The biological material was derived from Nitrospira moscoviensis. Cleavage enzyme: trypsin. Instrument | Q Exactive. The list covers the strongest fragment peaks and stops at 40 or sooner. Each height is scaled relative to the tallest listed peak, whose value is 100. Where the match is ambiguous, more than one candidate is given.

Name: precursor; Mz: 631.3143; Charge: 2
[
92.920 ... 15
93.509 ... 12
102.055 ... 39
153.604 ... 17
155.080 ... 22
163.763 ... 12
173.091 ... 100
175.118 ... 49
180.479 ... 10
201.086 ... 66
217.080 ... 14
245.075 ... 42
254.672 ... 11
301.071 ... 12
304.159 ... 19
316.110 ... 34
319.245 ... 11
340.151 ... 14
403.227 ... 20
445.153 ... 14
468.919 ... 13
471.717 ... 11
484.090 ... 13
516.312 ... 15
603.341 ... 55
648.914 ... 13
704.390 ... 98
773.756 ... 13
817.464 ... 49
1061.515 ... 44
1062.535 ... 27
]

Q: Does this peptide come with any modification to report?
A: The answer is no.

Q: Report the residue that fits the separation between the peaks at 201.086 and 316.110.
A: Subtraction gives 115.024, which matches the residue mass of aspartate (D) (115.027).

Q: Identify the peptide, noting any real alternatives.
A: AEDELTSLVER, 99%

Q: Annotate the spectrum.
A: 102.055 = imm. E | 173.091 = a2 | 175.118 = y1 | 201.086 = b2 | 217.080 = ED-CO internal | 245.075 = ED internal | 304.159 = y2 | 316.110 = b3 | 403.227 = y3 | 445.153 = b4 | 516.312 = y4 | 603.341 = y5 | 704.390 = y6 | 817.464 = y7

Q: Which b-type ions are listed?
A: b2, b3 and b4.